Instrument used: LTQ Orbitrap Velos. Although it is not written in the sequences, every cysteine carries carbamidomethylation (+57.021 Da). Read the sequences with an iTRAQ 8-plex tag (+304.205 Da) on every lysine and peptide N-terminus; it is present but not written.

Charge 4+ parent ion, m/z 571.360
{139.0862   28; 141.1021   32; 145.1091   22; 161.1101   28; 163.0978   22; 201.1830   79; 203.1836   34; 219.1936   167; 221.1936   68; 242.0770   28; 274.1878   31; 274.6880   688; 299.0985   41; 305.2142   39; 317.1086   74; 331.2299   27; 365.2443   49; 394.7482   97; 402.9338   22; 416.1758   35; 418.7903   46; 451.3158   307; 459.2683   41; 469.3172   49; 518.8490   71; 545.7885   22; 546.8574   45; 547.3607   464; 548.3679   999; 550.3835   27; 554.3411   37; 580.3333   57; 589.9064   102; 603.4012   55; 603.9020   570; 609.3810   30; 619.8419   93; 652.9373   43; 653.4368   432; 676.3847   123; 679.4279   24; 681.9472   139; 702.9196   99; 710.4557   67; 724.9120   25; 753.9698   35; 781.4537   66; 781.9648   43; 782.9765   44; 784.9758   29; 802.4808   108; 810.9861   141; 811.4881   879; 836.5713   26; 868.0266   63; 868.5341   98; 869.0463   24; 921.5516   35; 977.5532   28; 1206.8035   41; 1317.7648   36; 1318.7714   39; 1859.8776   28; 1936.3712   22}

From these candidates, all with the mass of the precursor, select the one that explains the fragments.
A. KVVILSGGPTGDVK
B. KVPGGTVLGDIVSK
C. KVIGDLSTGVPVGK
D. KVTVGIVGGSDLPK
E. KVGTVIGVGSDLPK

D, namely KVTVGIVGGSDLPK.

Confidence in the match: 99%
Fragment matches:
y2(2+) 274.6880
intact tag 305.2142
internal GGSD 317.1086
y3(2+) 331.2299
b2(2+) 418.7903
y1 451.3158
b3(2+) 469.3172
b4(2+) 518.8490
b5(2+) 547.3607
y2 548.3679
b6(2+) 603.9020
b7(2+) 653.4368
b8(2+) 681.9472
b9(2+) 710.4557
b10(2+) 753.9698
b11-H2O(2+) 802.4808
b11(2+) 811.4881
b2 836.5713
b12(2+) 868.0266
b12(2+)+i 868.5341
b12(2+)+2i 869.0463
y7 977.5532
b6 1206.8035